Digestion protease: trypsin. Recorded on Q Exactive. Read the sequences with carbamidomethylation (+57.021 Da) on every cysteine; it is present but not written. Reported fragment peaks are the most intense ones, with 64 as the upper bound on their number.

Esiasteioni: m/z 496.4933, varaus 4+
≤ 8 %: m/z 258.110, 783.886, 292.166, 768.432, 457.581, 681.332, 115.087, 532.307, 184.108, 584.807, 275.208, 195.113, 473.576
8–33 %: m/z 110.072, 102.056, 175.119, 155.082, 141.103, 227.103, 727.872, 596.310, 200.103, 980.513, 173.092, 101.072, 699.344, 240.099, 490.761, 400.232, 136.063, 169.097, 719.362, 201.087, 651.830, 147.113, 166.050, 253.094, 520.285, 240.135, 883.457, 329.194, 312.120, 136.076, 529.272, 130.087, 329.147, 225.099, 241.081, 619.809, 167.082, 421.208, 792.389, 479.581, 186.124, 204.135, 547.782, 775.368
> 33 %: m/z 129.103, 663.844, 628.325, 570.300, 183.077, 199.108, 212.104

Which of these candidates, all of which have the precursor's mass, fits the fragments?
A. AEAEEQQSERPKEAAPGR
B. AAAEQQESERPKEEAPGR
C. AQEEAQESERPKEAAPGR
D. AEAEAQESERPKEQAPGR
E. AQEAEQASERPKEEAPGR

E.

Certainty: 0.99
Ion assignments: y12^2+ (663.844), y11^2+ (628.325), b2-NH3 (183.077), immonium E (102.056), y1 (175.119), y13^2+ (727.872), b2 (200.103), immonium Q (101.072), y4 (400.232), y13-NH3^2+ (719.362), y9^2+ (520.285), y8 (883.457), y3 (329.194), b3-NH3 (312.120), y5 (529.272), b3 (329.147), y11-NH3^2+ (619.809), y14^2+ (792.389), y14-NH3^2+ (783.886), y10^2+ (584.807)